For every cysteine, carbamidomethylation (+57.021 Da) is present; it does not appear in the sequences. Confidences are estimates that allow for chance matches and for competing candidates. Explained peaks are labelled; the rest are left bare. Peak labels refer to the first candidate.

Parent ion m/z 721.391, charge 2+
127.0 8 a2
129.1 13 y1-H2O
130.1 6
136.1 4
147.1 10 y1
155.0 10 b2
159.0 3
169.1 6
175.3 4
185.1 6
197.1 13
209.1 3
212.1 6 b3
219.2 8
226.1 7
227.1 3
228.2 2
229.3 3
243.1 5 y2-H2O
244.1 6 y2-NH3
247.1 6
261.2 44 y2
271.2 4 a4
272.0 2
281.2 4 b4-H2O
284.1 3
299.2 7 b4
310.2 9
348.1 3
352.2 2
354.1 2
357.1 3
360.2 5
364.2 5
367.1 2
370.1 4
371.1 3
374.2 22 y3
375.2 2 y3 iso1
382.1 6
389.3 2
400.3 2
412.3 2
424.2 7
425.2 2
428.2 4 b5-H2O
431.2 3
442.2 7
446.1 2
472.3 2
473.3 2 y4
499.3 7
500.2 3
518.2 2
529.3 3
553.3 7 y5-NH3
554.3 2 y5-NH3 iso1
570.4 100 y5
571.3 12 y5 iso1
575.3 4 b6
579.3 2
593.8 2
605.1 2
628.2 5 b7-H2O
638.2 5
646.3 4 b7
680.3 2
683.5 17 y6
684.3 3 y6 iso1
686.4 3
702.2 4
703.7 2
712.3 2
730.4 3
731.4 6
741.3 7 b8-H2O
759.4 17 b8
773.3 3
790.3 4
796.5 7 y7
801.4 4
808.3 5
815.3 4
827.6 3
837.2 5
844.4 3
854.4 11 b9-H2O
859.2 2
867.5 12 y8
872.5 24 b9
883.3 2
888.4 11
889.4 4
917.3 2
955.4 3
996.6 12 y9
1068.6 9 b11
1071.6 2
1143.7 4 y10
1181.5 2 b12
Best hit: GPGSM(ox)EALIPVINK
P(correct): 0.99
Modifications: oxidation on M5 | Formula: C63H108N16O20S | Explained intensity: 61% | Bond coverage: 12 of 13 | Neutral mass: 1440.767 Da

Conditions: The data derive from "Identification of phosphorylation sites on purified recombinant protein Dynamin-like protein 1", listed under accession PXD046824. Species sampled: Homo sapiens. Experimental condition: material: purified recombinant Drp1 protein; extract: in-gel trypsin digest. The experiment used Orbitrap Fusion as its mass spectrometer. MS2 resolution: low (0.5 m/z tolerance).